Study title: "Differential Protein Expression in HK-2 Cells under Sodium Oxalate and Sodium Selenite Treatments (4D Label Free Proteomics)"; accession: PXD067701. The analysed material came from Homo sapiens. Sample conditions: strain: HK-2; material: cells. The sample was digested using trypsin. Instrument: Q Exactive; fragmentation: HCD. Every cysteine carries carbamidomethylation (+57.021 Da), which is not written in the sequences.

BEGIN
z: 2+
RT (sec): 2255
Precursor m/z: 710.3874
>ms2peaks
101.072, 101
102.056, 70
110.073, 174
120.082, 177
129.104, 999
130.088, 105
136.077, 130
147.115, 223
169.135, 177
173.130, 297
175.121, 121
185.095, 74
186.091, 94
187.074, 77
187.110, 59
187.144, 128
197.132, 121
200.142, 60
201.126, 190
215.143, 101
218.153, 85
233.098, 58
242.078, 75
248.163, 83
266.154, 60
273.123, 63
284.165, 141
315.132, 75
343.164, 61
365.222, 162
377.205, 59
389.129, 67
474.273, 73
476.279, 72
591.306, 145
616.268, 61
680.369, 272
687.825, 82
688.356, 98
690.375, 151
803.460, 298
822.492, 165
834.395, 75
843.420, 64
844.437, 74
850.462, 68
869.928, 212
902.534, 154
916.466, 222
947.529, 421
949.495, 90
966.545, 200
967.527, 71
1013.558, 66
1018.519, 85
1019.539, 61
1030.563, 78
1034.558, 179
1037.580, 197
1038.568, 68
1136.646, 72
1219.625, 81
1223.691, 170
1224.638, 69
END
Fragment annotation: y1 147.115; y6 680.369; y8 850.462; y9 947.529; y9++ 474.273; y10 1034.558; y12 1219.625; b2 201.126; y1-H2O 129.104; y1-NH3 130.088; a2 173.130; internal GQS 273.123; internal PGLP 365.222; imm. Q 101.072; imm. F 120.082
Best match: SIGQSPGLPSTTFK 90%
Modifications: none; Chemical formula: C63H102N16O21; Calculated monoisotopic mass: 1418.7405 Da; Mass error: +13.9 ppm; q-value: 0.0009; Taxon: Homo sapiens; Observed mass: 1418.760 Da; Residues whose order the peaks leave open: S1-I2, G3-Q4, G7-L8, P9-F13